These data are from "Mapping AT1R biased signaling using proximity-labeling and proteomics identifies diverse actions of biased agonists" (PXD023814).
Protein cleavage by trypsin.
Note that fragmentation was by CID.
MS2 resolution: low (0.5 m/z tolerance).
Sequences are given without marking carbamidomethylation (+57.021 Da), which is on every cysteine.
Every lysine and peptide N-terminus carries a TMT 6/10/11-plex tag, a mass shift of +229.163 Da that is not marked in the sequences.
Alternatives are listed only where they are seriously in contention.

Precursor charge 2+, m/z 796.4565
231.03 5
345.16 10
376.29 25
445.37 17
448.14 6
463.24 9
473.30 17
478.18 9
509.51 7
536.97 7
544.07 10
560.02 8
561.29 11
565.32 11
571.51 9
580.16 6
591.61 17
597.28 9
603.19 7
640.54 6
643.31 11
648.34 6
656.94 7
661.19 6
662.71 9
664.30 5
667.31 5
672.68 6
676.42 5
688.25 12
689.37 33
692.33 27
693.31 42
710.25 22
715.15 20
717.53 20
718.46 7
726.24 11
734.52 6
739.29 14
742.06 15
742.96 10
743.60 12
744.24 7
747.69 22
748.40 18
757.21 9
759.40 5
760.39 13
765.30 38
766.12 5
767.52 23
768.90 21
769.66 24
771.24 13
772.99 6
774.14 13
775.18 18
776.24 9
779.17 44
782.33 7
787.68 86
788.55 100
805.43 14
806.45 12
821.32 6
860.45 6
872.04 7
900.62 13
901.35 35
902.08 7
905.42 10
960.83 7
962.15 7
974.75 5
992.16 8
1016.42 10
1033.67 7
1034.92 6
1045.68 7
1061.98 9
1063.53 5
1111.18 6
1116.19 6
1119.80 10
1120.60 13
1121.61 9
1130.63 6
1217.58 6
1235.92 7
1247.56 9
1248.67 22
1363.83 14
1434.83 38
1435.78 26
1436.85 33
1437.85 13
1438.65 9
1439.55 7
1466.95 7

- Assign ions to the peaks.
  376.29 = y1+, 463.24 = y2+, 591.61 = y3+, 692.33 = y4+, 805.43 = y5+, 1119.80 = y8+, 1247.56 = y9+, 345.16 = b1+, 473.30 = b2+, 688.25 = b4+, 900.62 = b6+, 759.40 = a5+, 445.37 = a2+ or y2-H2O+, 787.68 = parent-H2O++

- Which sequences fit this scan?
  DQSQVLTQSK
ID confidence: secure, 99%

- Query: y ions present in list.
  y1, y2, y3, y4, y5, y8 and y9.

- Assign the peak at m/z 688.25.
  The peak at m/z 688.25 is the ion b4+, which here means the first 4 residues (DQSQ), charge 1+.

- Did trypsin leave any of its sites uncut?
  There are none.

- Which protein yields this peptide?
  AP-4 complex subunit epsilon-1 (AP4E1, Q9UPM8), residues 749 to 758.